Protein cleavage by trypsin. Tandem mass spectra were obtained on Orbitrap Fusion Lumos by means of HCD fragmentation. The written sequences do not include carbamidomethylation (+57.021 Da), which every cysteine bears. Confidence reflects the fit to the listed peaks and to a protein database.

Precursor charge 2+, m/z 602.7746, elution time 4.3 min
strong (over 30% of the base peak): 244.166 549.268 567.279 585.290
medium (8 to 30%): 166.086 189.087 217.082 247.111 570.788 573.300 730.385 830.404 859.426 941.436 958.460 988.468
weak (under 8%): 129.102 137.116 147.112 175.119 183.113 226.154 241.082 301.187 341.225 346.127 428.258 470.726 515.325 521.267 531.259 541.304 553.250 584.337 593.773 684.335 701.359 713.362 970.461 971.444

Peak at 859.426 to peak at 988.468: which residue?
A residue mass of 129.043, that of glutamate (E), matches the observed gap of 129.042.

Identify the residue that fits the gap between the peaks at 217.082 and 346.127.
A gap of 129.045 fits glutamate (E), residue mass 129.043.

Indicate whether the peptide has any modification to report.
Yes. Reportable: a heavy SILAC label on K11.

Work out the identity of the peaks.
y3 at 341.225; y4 at 428.258; y7 at 730.385; y8 at 859.426; y9 at 988.468; b2 at 217.082; b3 at 346.127; y1-H2O at 137.116; y6-NH3 at 585.290; y7-NH3 at 713.362; y9-H2O at 970.461; y9-NH3 at 971.444; a2 at 189.087; prec-H2O 2+ at 593.773

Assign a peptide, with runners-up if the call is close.
SEEEQSSSSVK(+8)
P(correct): 99%

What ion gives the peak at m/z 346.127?
Ion: b3. m/z: 346.127. Corresponds to the first 3 residues (SEE), charge 1+.